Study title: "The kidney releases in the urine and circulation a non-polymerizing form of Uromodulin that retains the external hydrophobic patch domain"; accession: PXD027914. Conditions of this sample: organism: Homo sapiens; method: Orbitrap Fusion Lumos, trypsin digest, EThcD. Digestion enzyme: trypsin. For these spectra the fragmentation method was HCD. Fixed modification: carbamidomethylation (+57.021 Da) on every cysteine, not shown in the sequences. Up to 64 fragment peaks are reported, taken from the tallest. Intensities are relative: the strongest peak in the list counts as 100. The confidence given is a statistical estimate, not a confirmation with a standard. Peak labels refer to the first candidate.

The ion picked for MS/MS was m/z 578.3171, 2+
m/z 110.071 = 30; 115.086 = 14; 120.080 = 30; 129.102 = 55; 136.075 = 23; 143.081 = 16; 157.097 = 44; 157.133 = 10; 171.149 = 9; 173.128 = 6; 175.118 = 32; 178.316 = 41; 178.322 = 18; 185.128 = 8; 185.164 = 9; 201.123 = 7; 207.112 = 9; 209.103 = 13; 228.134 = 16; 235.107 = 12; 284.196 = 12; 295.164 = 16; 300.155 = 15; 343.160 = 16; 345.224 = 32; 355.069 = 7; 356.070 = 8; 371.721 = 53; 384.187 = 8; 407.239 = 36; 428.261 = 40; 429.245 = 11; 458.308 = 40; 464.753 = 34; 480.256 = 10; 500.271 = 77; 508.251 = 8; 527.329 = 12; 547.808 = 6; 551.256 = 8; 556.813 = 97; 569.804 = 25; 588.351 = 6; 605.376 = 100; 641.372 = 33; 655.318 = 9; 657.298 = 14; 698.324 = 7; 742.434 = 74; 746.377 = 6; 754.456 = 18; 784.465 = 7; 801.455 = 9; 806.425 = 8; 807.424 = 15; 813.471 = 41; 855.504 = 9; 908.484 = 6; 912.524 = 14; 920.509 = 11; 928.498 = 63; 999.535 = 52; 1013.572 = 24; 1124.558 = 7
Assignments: y1 +R 175.12; y3 +GI 345.22; y4 +I 458.31; y5 +F 605.38; y6 +H 742.43; y6²⁺ 371.72; y7 +A 813.47; y7²⁺ 407.24; y8 +D 928.50; y8²⁺ 464.75; y9 +A 999.54; y9²⁺ 500.27; b1 +[Carbamyl]-I 157.10; b2 +A 228.13; b3 +D 343.16; b5 +AH 551.26; b6 +F 698.32; y5-NH3 588.35; a1 129.10; p-NH3²⁺ 569.80; int AH 209.10; int IGI 284.20; imm H 110.07; imm F 120.08
Interpretation: [Carbamyl]-IADAHFIGIR
Posterior probability: 0.90
Other contenders: none
Mods: carbamylation on the N-terminus
Calculated mass: 1154.6196 Da
Precursor mass error: +0.0 ppm
Share of listed intensity explained: 60%
Cleavages seen: 8 of 9
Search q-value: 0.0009
Observed mass: 1154.620 Da
Residues the ladder does not order: G8-I9